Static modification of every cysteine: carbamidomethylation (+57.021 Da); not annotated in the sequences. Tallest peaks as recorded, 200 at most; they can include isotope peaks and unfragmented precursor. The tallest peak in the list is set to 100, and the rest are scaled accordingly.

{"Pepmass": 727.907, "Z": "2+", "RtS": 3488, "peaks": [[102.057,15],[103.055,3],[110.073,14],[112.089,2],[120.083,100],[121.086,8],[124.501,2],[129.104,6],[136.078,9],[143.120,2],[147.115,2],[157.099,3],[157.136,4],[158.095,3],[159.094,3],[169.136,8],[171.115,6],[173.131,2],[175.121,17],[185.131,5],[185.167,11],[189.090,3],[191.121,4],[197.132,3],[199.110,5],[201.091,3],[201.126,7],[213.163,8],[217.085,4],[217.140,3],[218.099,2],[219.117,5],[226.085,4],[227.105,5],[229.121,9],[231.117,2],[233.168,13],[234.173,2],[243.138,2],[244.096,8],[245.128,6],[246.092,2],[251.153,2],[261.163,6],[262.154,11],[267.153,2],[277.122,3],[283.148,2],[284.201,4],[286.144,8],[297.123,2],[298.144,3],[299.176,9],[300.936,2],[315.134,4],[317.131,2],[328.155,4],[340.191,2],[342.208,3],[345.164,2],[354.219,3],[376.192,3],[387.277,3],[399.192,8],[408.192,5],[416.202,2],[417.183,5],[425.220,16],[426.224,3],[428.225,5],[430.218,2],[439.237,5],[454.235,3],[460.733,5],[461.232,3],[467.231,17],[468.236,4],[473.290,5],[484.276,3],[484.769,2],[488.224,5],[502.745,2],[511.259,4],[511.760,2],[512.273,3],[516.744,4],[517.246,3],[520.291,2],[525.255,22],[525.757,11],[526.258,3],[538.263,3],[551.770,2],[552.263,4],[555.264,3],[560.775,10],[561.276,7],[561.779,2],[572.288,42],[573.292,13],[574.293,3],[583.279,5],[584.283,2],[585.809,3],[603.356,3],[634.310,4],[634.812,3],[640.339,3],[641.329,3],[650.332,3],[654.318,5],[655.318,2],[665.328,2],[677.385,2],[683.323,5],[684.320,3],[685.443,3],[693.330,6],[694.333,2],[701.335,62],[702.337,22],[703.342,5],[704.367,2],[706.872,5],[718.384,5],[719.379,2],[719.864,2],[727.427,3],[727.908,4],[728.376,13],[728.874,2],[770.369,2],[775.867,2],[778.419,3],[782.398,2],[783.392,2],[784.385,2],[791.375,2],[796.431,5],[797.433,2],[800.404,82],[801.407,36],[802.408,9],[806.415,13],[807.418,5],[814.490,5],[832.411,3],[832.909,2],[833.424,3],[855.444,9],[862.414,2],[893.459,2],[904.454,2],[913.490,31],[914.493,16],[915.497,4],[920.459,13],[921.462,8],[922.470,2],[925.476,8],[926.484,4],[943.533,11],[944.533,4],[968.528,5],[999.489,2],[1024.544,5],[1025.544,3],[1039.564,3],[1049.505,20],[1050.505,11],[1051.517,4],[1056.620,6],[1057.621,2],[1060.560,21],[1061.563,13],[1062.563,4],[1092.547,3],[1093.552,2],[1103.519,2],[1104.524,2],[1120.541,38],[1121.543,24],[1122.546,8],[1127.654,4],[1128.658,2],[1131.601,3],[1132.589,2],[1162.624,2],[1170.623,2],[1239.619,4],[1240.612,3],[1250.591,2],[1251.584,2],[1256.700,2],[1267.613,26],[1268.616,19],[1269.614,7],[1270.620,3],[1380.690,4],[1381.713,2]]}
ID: TPEAIEEIVGAAVR (highly likely)
Chemical formula: C63H107N17O22
Source protein: histidine kinase (kdpD, A0A1D2KNF9)
Species: Brochothrix thermosphacta
Measured neutral mass: 1453.799 Da
Residues the ladder does not order: I8-V9, G10-V13
Assignments: 102.057 [imm. E] | 112.089 [imm. R-NH3] | 158.095 [y1-NH3] | 171.115 [a2] | 175.121 [y1] | 199.110 [b2] | 328.155 [b3] | 399.192 [b4] | 473.290 [y5] | 512.273 [b5] | 641.329 [b6] | 677.385 [y13++] | 685.443 [y7] | 727.908 [parent++] | 770.369 [b7] | 814.490 [y8] | 943.533 [y9] | 944.533 [y9 iso1] | 1056.620 [y10] | 1057.621 [y10 iso1] | 1127.654 [y11] | 1128.658 [y11 iso1] | 1256.700 [y12]
Further peaks fit a co-eluting peptide: SELHPEINEAFIVEFYSR (3+), giving 217.085 [b2] | 262.154 [y2] | 425.220 [y3] | 467.231 [b4] | 572.288 [y4] | 693.330 [b6] | 701.335 [y5] | 800.404 [y6] | 806.415 [b7] | 913.490 [y7] | 920.459 [b8] | 1049.505 [b9] | 1060.560 [y8] | 1120.541 [b10] | 1131.601 [y9] | 1267.613 [b11] | 1380.690 [b12]

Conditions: Recorded for this sample: material: bacterial cells; medium: meat simulation medium; time: exponential growth phase. Digestion protease: trypsin. Instrument used: Q Exactive HF-X. Fragmentation used: HCD.